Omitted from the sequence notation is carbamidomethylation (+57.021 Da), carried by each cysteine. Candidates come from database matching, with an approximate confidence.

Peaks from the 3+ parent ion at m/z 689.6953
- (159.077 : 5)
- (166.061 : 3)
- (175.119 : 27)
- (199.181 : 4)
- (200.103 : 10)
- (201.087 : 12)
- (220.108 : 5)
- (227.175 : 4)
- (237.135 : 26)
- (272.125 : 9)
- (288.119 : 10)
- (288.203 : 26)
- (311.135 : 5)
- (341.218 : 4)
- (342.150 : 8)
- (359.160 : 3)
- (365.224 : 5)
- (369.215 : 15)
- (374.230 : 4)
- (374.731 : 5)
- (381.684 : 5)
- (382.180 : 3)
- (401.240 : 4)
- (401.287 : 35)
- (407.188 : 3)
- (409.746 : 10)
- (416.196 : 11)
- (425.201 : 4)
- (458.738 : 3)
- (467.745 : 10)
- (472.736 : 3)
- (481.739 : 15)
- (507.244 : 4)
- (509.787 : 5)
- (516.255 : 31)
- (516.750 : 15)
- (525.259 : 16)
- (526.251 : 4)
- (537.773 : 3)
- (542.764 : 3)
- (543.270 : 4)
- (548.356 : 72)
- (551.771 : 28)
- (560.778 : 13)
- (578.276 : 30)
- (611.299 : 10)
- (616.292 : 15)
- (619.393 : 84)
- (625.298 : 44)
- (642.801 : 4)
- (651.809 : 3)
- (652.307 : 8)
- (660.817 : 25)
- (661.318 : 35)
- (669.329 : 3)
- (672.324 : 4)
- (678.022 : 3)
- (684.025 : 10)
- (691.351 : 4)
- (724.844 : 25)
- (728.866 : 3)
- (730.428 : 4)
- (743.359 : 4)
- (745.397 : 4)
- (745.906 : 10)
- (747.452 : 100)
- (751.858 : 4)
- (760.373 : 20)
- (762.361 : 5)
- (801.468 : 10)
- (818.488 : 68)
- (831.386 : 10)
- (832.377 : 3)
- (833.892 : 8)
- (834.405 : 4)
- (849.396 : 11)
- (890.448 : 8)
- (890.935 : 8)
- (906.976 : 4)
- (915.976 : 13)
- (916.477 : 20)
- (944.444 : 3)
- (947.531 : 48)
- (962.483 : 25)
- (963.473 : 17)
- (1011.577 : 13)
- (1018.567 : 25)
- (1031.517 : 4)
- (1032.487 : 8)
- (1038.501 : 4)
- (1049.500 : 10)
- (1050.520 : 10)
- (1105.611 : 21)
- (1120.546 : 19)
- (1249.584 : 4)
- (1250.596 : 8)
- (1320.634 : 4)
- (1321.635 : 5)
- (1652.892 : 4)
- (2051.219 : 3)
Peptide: VHPPM(+15.99)PSSLSAEAQAFLLR [99%]
Modified residues: oxidation on M5 | Error: +1.1 ppm | Taxon: Homo sapiens | Residues the ladder does not order: V1-H2, P3-M5, P6-S7
Ions assigned:
int. SA 159.077
y1 175.119
int. LL-28 199.181
int. AQ 200.103
int. AE 201.087
int. LL 227.175
b2 237.135
int. PSS 272.125
int. SAE 288.119
y2 288.203
int. PPM(+15.99) 342.150
y6(2+) 374.230
b7(2+) 381.684
y7-17(2+) 401.240
y3 401.287
y7(2+) 409.746
b8-18(2+) 416.196
b8(2+) 425.201
b9-18(2+) 472.736
b9(2+) 481.739
y9(2+) 509.787
b10-18(2+) 516.255
b10(2+) 525.259
y4 548.356
b11-18(2+) 551.771
b11(2+) 560.778
b5 578.276
b12-18(2+) 616.292
y5 619.393
b12(2+) 625.298
b13-18(2+) 651.809
b13(2+) 660.817
b13(2+) isotope 661.318
prec-17(3+) 684.025
b14(2+) 724.844
y6-17 730.428
y14(2+) 745.397
y6 747.452
b15-17(2+) 751.858
b15(2+) 760.373
b7 762.361
y7-17 801.468
y7 818.488
b8-18 831.386
b16(2+) 833.892
b8 849.396
b17(2+) 890.448
y17-18(2+) 906.976
y17(2+) 915.976
y17(2+) isotope 916.477
y8 947.531
b9 962.483
y9 1018.567
b10 1049.500
y10 1105.611
b11 1120.546
b12 1249.584
b13 1320.634
b13 isotope 1321.635

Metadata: The sample analysed here came from Homo sapiens. Proteins were digested with trypsin. Fragmentation mode: HCD.